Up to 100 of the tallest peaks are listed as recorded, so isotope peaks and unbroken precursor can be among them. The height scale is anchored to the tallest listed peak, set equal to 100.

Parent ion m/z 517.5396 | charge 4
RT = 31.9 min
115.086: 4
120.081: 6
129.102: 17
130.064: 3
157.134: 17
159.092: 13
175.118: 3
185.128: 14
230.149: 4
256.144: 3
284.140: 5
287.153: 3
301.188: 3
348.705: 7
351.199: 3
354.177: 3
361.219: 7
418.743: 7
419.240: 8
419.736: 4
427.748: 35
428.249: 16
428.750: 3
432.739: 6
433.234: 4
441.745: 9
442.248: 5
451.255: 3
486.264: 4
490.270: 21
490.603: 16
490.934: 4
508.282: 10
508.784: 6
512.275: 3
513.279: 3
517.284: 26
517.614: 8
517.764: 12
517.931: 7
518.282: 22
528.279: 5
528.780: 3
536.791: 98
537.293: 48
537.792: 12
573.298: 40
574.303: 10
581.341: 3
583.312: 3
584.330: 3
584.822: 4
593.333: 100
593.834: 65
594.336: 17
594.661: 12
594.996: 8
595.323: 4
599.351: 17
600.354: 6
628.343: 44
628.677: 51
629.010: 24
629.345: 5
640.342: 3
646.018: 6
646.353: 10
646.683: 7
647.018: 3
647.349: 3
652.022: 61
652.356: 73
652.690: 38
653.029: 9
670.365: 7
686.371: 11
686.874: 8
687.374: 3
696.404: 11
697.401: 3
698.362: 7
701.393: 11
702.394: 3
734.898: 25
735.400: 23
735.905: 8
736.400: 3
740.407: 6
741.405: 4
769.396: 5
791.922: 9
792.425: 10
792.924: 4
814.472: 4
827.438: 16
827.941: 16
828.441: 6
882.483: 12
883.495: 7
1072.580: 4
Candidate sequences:
1) IATKANPWIGNSLKPDSVR: 99%
Chemical formula: C92H151N27O27 | Calculated mass: 2066.1273 Da | Precursor error: +1.0 ppm | Explained intensity: 80% | Bond coverage: 16 of 18 | Precursor neutral mass: 2066.129 Da | Stretches of unproven order: P15-D16, S17-V18
Annotated peaks: y1 175.12 | y3 361.22 | y5 573.30 | y5^2 287.15 | y6 701.39 | y6^2 351.20 | y7 814.47 | y8^2 451.26 | y9^2 508.28 | y10 1072.58 | y10^2 536.79 | y11^2 593.33 | y12^2 686.37 | y13^2 734.90 | y13^3 490.27 | y14^2 791.92 | y14^3 528.28 | y15^2 827.44 | y16^3 594.66 | y17^3 628.34 | y18^3 652.02 | b2 185.13 | b6 599.35 | b7 696.40 | b7^2 348.71 | b8 882.48 | b8^2 441.75 | y11-H2O^2 584.33 | y11-NH3^2 584.82 | b6-H2O 581.34 | b8-H2O^2 432.74 | b8-NH3^2 433.23 | a2 157.13 | internal-TK 230.15 | internal-PW-CO 256.14 | internal-PW 284.14 | internal-ATK 301.19 | immonium W 159.09 | b8^2 13C 442.25 | y13^3 13C 490.60 | y13^3 13C2 490.93 | y9^2 13C 508.78 | y10^2 13C 537.29 | y10^2 13C2 537.79 | y5 13C 574.30 | y11^2 13C 593.83 | y11^2 13C2 594.34 | y16^3 13C 595.00 | b6 13C 600.35 | y17^3 13C 628.68 | y17^3 13C2 629.01 | y17^3 13C3 629.35 | y18^3 13C 652.36 | y18^3 13C2 652.69 | y18^3 13C3 653.03 | y12^2 13C 686.87 | y12^2 13C2 687.37 | b7 13C 697.40 | y6 13C 702.39 | y13^2 13C 735.40 | y13^2 13C2 735.91 | y13^2 13C3 736.40 | y14^2 13C 792.43 | y14^2 13C2 792.92 | y15^2 13C 827.94 | y15^2 13C2 828.44

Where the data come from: Sample details: run type: standard. The peptide ions were fragmented by HCD. The sample consists of synthetic peptides.